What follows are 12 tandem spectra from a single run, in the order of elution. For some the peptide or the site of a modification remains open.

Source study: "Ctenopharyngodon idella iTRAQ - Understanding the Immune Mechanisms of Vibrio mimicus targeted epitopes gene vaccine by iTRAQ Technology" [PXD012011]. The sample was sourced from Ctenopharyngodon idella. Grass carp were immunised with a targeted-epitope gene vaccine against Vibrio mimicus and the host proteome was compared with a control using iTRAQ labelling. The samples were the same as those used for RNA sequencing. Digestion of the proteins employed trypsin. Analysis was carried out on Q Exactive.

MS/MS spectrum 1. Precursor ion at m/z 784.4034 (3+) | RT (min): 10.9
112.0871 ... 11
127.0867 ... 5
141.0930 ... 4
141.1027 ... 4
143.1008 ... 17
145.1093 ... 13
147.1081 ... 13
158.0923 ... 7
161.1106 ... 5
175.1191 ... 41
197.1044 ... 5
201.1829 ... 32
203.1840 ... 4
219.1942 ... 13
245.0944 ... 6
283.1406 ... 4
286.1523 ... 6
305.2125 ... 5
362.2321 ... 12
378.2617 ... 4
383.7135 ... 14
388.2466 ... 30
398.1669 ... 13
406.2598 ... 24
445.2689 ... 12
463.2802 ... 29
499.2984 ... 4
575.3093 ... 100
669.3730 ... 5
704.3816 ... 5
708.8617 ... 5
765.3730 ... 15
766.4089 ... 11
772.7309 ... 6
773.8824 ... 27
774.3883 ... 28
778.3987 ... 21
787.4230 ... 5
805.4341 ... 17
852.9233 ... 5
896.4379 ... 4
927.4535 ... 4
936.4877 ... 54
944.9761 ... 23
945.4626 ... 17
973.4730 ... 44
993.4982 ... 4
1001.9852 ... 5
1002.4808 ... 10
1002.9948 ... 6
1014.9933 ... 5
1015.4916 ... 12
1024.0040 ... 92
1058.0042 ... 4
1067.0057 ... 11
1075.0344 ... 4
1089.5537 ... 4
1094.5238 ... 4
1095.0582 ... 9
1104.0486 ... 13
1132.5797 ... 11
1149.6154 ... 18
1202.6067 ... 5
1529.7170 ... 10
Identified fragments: [(175.12, "y1"), (499.30, "y5"), (669.37, "y7"), (766.41, "y8"), (383.71, "y8++"), (936.49, "y10"), (1149.62, "y12"), (575.31, "y12++"), (773.88, "y16++"), (852.92, "y18++"), (896.44, "y19++"), (944.98, "y20++"), (973.47, "y21++"), (406.26, "b1"), (463.28, "b2"), (704.38, "b5"), (805.43, "b6"), (1202.61, "b10"), (158.09, "y1-NH3"), (286.15, "y3-NH3"), (1132.58, "y12-NH3"), (765.37, "y16-NH3++"), (445.27, "b2-H2O"), (787.42, "b6-H2O"), (378.26, "a1"), (778.40, "precursor-H2O+++"), (283.14, "int. PGQ"), (398.17, "int. PGQD"), (112.09, "Imm-R-NH3"), (305.21, "intact tag"), (774.39, "y16++ 13C")]
Candidates, best first:
1) [iTRAQ8plex]-TGPSGTPGQDGRP[Oxidation]GPP[Oxidation]GPVGAR 0.70

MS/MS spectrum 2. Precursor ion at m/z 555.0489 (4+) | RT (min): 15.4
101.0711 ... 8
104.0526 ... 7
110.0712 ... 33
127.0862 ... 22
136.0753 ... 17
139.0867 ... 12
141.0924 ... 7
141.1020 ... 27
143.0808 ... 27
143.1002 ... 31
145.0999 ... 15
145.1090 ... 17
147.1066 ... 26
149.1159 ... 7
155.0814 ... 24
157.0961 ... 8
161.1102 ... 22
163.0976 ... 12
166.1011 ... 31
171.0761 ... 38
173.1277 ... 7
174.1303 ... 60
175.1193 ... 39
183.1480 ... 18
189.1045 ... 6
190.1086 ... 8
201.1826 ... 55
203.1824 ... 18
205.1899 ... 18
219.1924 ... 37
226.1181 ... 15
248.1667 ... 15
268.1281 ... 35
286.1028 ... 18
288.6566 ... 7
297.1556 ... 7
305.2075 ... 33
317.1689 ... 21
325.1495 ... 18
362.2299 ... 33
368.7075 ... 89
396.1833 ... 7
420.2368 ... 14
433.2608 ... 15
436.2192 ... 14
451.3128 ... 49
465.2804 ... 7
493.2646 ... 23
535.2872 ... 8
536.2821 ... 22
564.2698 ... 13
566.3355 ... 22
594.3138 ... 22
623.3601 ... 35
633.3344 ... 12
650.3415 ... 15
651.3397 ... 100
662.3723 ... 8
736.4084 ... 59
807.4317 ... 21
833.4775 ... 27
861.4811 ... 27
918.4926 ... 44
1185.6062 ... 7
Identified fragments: [(451.31, "y1"), (566.34, "y2"), (623.36, "y3"), (736.41, "y4"), (368.71, "y4++"), (807.43, "y5"), (650.34, "y11++"), (362.23, "b1"), (493.26, "b2"), (594.31, "b3"), (651.34, "b4"), (861.48, "b6"), (918.49, "b7"), (1185.61, "b10"), (536.28, "y9-H2O++"), (633.33, "b4-H2O"), (465.28, "a2"), (833.48, "a6"), (226.12, "int. GPA"), (268.13, "int. GPP[Oxidation]"), (286.10, "int. P[Oxidation]GD"), (325.15, "int. GPP[Oxidation]G"), (396.18, "int. P[Oxidation]GPAG"), (104.05, "Imm-M"), (305.21, "intact tag")]
Candidates, best first:
1) [iTRAQ8plex]-GMTGPIGPP[Oxidation]GPAGAP[Oxidation]GDK[iTRAQ8plex] 0.70

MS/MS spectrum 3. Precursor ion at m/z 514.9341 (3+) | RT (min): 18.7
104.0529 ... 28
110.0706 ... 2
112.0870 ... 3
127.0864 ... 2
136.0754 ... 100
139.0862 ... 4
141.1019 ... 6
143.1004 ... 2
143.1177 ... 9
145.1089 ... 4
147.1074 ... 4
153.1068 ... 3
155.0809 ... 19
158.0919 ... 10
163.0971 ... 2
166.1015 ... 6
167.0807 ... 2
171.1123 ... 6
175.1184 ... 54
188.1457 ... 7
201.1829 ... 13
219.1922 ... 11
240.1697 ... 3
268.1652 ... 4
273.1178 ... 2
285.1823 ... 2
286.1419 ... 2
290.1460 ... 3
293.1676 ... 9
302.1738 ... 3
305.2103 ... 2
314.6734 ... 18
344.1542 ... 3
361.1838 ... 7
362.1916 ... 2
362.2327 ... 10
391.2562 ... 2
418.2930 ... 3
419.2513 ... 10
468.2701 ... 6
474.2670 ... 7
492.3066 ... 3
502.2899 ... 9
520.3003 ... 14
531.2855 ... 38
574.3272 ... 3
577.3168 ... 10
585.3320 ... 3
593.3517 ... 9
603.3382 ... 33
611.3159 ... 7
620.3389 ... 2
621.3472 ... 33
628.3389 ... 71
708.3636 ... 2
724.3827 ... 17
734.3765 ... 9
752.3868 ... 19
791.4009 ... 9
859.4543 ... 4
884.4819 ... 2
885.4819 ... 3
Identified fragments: [(175.12, "y1"), (290.15, "y2"), (361.18, "y3"), (474.27, "y4"), (531.29, "y5"), (628.34, "y6"), (314.67, "y6++"), (791.40, "y7"), (362.23, "b1"), (419.25, "b2"), (520.30, "b3"), (621.35, "b4"), (752.39, "b5"), (158.09, "y1-NH3"), (273.12, "y2-NH3"), (344.15, "y3-NH3"), (611.32, "y6-NH3"), (502.29, "b3-H2O"), (603.34, "b4-H2O"), (734.38, "b5-H2O"), (391.26, "a2"), (492.31, "a3"), (593.35, "a4"), (127.09, "int. PG-CO"), (143.12, "int. GI-CO"), (155.08, "int. PG"), (171.11, "int. GI"), (268.17, "int. PGI"), (104.05, "Imm-M"), (112.09, "Imm-R-NH3"), (136.08, "Imm-Y"), (305.21, "intact tag")]
Candidates, best first:
1) [iTRAQ8plex]-GGTTMYPGIADR 0.99
Formula: C59[13C]7H107N18[15N]O21S; Calculated monoisotopic mass: 1541.7815 Da

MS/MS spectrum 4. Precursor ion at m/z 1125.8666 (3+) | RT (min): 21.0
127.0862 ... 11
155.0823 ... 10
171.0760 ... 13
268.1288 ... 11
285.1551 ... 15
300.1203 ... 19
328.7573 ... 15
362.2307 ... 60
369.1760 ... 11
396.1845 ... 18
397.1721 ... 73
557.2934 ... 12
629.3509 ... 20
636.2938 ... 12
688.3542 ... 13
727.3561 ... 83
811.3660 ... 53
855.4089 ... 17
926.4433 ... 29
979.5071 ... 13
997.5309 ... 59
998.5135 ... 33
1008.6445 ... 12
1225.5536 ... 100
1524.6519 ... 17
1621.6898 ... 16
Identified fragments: [(557.29, "y5"), (727.36, "y7"), (855.41, "y9"), (926.44, "y10"), (1225.55, "y13"), (1524.65, "y16"), (1621.69, "y17"), (811.37, "y17++"), (362.23, "b1"), (629.35, "b4"), (997.53, "b8"), (979.51, "b8-H2O"), (127.09, "int. PG-CO"), (155.08, "int. PG"), (171.08, "int. P[Oxidation]G"), (268.13, "int. PP[Oxidation]G"), (369.18, "int. P[Oxidation]PGT"), (396.18, "int. P[Oxidation]GPQ"), (397.17, "int. PP[Oxidation]GE")]
Candidates, best first:
1) [iTRAQ8plex]-GPP[Oxidation]GP[Oxidation]PGTP[Oxidation]GPQGFTGPP[Oxidation]GEP[Oxidation]GEAGAP[Oxidation]GPMGPR 0.20
2) [iTRAQ8plex]-GP[Oxidation]PGPP[Oxidation]GTP[Oxidation]GPQGFTGPP[Oxidation]GEP[Oxidation]GEAGAP[Oxidation]GPMGPR 0.20
These differ only in where the modification sits.

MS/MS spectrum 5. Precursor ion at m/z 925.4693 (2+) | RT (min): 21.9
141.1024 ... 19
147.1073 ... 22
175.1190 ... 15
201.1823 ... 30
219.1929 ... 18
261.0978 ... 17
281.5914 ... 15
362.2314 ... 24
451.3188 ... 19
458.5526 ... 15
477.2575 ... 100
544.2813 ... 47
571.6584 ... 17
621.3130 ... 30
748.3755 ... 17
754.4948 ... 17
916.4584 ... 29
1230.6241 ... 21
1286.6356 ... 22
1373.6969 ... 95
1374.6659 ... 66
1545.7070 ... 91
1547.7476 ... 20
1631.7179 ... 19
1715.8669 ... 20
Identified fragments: [(175.12, "y1"), (544.28, "y6"), (748.38, "y8"), (1286.64, "y14"), (1373.70, "y15"), (362.23, "b1"), (477.26, "b2"), (621.31, "b4"), (1547.75, "b14"), (916.46, "precursor-H2O++")]
Candidates, best first:
1) [iTRAQ8plex]-GDSGPP[Oxidation]GLTGFP[Oxidation]GAAGR 0.70

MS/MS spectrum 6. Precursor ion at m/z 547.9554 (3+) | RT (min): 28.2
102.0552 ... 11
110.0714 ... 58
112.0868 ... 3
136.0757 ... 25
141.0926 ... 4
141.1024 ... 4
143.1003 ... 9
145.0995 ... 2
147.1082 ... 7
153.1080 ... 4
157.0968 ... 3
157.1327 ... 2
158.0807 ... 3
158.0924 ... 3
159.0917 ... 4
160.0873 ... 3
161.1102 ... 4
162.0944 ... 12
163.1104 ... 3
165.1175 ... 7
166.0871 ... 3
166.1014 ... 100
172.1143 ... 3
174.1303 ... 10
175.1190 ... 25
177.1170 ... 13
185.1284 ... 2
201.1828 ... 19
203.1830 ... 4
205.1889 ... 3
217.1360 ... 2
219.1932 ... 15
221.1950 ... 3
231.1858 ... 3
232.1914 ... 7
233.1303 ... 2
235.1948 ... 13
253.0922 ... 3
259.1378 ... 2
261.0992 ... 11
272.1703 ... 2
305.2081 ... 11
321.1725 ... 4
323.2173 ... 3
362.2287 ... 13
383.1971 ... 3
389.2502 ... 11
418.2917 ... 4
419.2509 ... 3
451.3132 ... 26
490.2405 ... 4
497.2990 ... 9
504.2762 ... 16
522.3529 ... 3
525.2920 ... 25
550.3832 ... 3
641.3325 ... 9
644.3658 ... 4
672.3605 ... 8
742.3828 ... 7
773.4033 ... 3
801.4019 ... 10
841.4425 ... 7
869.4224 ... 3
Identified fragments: [(175.12, "y1"), (389.25, "y3"), (504.28, "y4"), (641.33, "y5"), (321.17, "y5++"), (742.38, "y6"), (841.44, "y7"), (362.23, "b1"), (525.29, "b2"), (672.36, "b3"), (801.40, "b4"), (158.09, "y1-NH3"), (259.14, "y2-NH3"), (497.30, "a2"), (644.37, "a3"), (773.40, "a4"), (102.06, "Imm-E"), (110.07, "Imm-H"), (112.09, "Imm-R-NH3"), (136.08, "Imm-Y"), (305.21, "intact tag")]
Candidates, best first:
1) [iTRAQ8plex]-GYFEVTHDITR 0.99
Formula: C67[13C]7H112N19[15N]O22; Calculated monoisotopic mass: 1640.8465 Da

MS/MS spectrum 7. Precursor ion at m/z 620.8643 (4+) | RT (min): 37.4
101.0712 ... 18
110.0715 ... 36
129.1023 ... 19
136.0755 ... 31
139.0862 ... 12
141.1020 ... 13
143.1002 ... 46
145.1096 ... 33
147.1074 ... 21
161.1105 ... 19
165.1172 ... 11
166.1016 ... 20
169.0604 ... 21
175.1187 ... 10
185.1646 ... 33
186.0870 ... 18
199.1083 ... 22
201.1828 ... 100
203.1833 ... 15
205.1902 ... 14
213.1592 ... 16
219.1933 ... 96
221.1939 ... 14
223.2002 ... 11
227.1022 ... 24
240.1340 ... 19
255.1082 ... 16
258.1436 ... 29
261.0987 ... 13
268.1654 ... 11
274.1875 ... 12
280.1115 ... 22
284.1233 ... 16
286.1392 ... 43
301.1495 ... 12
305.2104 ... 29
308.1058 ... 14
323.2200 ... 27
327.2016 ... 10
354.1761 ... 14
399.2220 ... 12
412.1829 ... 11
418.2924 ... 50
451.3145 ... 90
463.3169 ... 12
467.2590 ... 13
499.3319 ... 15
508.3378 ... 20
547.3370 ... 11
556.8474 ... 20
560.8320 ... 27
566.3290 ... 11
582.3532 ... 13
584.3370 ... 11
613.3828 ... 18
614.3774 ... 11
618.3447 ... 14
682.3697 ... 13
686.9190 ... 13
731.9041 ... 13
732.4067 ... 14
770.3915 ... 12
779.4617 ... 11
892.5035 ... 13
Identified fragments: [(451.31, "y1"), (499.33, "y3++"), (556.85, "y4++"), (613.38, "y5++"), (686.92, "y6++"), (779.46, "y8++"), (892.50, "y10++"), (213.16, "b2"), (327.20, "b3"), (584.34, "b6"), (467.26, "b5-H2O"), (566.33, "b6-H2O"), (185.16, "a2"), (101.07, "Imm-Q"), (305.21, "intact tag")]
Candidates, best first:
1) VLNASVIPEGQFIDNK[iTRAQ8plex]K[iTRAQ8plex] 0.99
Formula: C98[13C]14H186N28[15N]2O32; Calculated monoisotopic mass: 2479.4260 Da

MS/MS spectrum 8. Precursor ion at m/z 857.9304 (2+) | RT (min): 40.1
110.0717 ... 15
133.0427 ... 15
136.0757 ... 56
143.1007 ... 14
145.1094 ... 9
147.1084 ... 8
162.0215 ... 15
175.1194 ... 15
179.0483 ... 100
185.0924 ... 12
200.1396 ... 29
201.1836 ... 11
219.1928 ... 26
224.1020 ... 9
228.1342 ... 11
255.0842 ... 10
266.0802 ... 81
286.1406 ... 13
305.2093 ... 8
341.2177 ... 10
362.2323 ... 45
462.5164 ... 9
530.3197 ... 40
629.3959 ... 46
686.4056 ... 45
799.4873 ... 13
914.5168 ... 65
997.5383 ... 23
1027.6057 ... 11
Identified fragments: [(179.05, "y1"), (266.08, "y2"), (362.23, "b1"), (530.32, "b3"), (629.40, "b4"), (686.41, "b5"), (799.49, "b6"), (914.52, "b7"), (1027.61, "b8"), (228.13, "int. AVG"), (286.14, "int. GID"), (341.22, "int. AVGI"), (133.04, "Imm-C(cam)"), (136.08, "Imm-Y"), (305.21, "intact tag")]
Candidates, best first:
1) [iTRAQ8plex]-GPAVGIDLGTTYSC[Carbamidomethyl] 0.99
Formula: C67[13C]7H119N18[15N]O25S; Calculated monoisotopic mass: 1713.8550 Da

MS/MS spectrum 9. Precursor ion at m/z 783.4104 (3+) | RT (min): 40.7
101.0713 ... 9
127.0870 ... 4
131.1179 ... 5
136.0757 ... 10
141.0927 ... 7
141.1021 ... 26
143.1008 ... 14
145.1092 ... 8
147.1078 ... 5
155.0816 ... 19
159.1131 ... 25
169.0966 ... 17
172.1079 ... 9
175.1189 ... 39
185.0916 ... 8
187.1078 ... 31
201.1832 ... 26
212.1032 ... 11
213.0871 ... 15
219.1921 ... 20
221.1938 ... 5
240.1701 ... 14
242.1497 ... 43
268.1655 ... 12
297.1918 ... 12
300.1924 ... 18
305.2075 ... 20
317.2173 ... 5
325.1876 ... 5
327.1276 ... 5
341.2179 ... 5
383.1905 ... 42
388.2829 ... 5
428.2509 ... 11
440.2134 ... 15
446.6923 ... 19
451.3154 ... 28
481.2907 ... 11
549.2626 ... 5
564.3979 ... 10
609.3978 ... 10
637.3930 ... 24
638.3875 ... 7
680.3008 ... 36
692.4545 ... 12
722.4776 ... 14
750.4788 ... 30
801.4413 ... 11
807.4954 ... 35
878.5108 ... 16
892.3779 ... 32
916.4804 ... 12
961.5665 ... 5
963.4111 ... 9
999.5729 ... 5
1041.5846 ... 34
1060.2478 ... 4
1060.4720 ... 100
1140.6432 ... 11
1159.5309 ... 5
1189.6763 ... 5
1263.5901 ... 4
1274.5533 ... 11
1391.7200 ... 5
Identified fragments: [(175.12, "y1"), (549.26, "y5"), (680.30, "y6"), (892.38, "y8"), (446.69, "y8++"), (963.41, "y9"), (1060.47, "y10"), (1159.53, "y11"), (1274.55, "y12"), (637.39, "b3"), (750.48, "b4"), (807.50, "b5"), (961.57, "b7"), (481.29, "b7++"), (1189.68, "b9"), (609.40, "a3"), (722.48, "a4"), (212.10, "int. GPG"), (268.17, "int. IGP"), (325.19, "int. IGPG"), (383.19, "int. PGID")]
Candidates, best first:
1) K[iTRAQ8plex]GFIGPGIDVPAPDMSTGER 0.90
2) [iTRAQ8plex]-KGFIGPGIDVPAPDMSTGER 0.05
These differ only in where the modification sits.
Formula: C96[13C]7H166N27[15N]O32S; Calculated monoisotopic mass: 2347.2149 Da

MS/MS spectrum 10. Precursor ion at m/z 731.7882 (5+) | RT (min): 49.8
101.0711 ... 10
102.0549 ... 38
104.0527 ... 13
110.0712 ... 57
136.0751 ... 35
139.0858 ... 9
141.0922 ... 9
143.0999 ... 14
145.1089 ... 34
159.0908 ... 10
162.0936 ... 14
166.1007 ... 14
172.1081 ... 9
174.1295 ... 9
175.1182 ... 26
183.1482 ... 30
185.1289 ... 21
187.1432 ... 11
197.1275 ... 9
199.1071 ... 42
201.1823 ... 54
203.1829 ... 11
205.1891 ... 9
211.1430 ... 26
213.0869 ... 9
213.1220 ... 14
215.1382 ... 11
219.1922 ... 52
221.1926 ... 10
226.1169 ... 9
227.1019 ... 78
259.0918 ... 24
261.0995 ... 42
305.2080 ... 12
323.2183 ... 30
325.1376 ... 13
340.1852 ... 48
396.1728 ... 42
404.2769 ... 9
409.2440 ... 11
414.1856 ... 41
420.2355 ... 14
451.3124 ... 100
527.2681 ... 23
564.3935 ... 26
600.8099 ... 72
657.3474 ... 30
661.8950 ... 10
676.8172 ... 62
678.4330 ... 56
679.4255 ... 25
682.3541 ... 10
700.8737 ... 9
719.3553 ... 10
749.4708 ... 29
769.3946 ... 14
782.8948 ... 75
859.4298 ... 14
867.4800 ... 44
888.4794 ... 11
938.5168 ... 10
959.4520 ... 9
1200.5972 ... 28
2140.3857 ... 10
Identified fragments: [(451.31, "y1"), (564.39, "y2"), (679.43, "y3"), (1200.60, "y8"), (600.81, "y8++"), (657.35, "y9++"), (676.82, "b9++"), (782.89, "b11++"), (769.39, "y11-H2O++"), (340.19, "int. PEI"), (101.07, "Imm-Q"), (102.05, "Imm-E"), (104.05, "Imm-M"), (110.07, "Imm-H"), (136.08, "Imm-Y"), (305.21, "intact tag")]
Candidates, best first:
1) [iTRAQ8plex]-YASIC[Carbamidomethyl]QMHGIVPIVEPEILPDGDHDLK[iTRAQ8plex] 0.85
Formula: C149[13C]14H260N40[15N]2O48S2; Calculated monoisotopic mass: 3653.9047 Da

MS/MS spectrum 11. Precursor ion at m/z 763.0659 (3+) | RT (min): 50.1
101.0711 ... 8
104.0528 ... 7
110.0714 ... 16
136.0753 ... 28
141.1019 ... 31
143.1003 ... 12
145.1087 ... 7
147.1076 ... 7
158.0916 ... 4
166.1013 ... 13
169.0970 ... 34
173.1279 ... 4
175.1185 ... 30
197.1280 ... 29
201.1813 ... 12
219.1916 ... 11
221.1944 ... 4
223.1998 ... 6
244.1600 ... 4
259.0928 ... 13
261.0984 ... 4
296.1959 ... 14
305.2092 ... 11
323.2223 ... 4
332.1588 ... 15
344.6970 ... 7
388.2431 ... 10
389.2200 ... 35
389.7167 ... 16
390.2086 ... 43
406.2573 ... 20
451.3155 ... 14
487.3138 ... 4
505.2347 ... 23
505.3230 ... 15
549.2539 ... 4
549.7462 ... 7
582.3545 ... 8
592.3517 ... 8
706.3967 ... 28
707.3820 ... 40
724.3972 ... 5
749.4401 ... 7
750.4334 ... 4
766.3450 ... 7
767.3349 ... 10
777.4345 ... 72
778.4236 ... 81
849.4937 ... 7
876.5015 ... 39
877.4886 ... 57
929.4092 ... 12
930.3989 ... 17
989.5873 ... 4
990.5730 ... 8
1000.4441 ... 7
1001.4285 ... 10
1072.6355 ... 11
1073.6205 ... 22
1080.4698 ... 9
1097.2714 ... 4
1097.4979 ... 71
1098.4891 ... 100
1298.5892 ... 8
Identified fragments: [(175.12, "y1"), (390.21, "y3"), (505.23, "y4"), (766.35, "y6"), (929.41, "y7"), (1000.44, "y8"), (1097.50, "y9"), (549.25, "y9++"), (406.26, "b1"), (505.32, "b2"), (592.35, "b3"), (707.38, "b4"), (778.42, "b5"), (877.49, "b6"), (990.57, "b7"), (158.09, "y1-NH3"), (1080.47, "y9-NH3"), (487.31, "b2-H2O"), (1073.62, "b8-H2O"), (849.49, "a6"), (141.10, "int. PA-CO"), (169.10, "int. PA"), (197.13, "int. VP"), (332.16, "int. PAY"), (101.07, "Imm-Q"), (136.08, "Imm-Y"), (305.21, "intact tag")]
Candidates, best first:
1) [iTRAQ8plex]-TVSN[Deamidated]AVITVPAYFNDSQR 0.70
2) [iTRAQ8plex]-TVSNAVITVPAYFN[Deamidated]DSQR 0.20
These differ only in where the modification sits.

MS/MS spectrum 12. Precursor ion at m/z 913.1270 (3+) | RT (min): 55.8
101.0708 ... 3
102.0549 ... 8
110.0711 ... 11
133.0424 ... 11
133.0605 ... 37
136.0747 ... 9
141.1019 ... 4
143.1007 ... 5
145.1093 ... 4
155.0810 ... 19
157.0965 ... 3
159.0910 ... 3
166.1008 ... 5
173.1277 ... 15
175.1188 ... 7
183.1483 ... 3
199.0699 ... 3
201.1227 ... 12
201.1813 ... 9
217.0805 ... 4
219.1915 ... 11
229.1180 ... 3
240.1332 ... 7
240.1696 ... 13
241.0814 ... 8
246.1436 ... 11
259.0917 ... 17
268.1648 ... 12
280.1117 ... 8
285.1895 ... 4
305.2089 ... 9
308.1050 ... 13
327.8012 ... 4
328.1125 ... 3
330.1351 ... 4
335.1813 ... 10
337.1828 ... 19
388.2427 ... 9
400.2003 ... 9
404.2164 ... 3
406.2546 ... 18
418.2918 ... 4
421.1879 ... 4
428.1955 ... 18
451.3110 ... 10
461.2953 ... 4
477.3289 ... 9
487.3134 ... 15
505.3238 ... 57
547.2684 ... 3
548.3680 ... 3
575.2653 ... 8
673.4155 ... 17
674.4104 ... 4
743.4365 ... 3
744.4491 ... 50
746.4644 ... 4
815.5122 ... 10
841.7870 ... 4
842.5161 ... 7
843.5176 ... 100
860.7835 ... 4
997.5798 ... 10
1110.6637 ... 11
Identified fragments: [(133.06, "y1"), (246.14, "y2"), (404.22, "y4"), (406.25, "b1"), (505.32, "b2"), (673.42, "b4"), (744.45, "b5"), (843.52, "b6"), (997.58, "b8"), (1110.66, "b9"), (229.12, "y2-NH3"), (487.31, "b2-H2O"), (477.33, "a2"), (155.08, "int. PG"), (173.13, "int. LS-CO"), (199.07, "int. SE-H2O"), (201.12, "int. LS"), (217.08, "int. SE"), (240.13, "int. PAA"), (241.08, "int. EE-H2O"), (259.09, "int. EE"), (268.16, "int. VPA"), (280.11, "int. C[Carbamidomethyl]F-CO"), (308.11, "int. C[Carbamidomethyl]F"), (330.14, "int. SGGQ"), (421.19, "int. IC[Carbamidomethyl]F"), (428.20, "int. PGIC[Carbamidomethyl]"), (101.07, "Imm-Q"), (102.05, "Imm-E"), (133.04, "Imm-C(cam)"), (305.21, "intact tag")]
Candidates, best first:
1) [iTRAQ8plex]-TVPAAVPGIC[Carbamidomethyl]FLSGGQSEEEASLN 0.90
Formula: C111[13C]7H189N30[15N]O41S; Calculated monoisotopic mass: 2736.3583 Da